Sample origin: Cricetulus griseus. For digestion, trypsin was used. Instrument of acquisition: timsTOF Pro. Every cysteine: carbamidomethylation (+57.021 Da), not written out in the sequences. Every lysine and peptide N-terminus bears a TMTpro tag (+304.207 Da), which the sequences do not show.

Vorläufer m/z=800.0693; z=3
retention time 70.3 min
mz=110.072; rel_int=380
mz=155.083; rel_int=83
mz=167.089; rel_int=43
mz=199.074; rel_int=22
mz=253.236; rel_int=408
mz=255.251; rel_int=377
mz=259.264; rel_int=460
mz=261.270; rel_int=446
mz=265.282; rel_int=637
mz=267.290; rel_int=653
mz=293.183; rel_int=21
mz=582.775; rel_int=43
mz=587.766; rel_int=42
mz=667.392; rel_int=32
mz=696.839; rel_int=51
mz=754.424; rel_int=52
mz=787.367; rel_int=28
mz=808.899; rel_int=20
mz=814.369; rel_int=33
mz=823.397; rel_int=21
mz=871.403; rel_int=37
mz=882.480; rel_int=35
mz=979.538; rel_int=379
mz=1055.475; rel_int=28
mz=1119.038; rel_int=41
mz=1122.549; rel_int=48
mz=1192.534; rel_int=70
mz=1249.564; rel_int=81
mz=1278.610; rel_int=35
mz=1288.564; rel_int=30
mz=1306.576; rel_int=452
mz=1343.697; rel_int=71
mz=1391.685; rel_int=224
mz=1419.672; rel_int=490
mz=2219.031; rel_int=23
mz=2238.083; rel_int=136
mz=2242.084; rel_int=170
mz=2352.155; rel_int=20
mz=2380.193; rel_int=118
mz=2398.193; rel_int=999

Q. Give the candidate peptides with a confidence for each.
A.
- YGCEGPSHGGLPGASSEK [99%]

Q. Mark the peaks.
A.
- 110.072: imm H
- 587.766: b8-H2O^2
- 667.392: y3
- 754.424: y4
- 787.367: b13^2
- 814.369: b4
- 871.403: b5
- 882.480: y6
- 979.538: y7
- 1055.475: b7
- 1192.534: b8
- 1249.564: b9
- 1288.564: b10-H2O
- 1306.576: b10
- 1419.672: b11
- 2398.193: p

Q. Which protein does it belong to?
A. Nuclear factor NF-kappa-B p100 subunit (Nfkb2, A0A9J7JKN4), residues 55 to 72 (other genes whose proteins hold it: 2).

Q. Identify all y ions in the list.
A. y3, y4, y6 and y7.

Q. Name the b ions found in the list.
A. b4, b5, b7, b8, b9, b10, b11 and b13.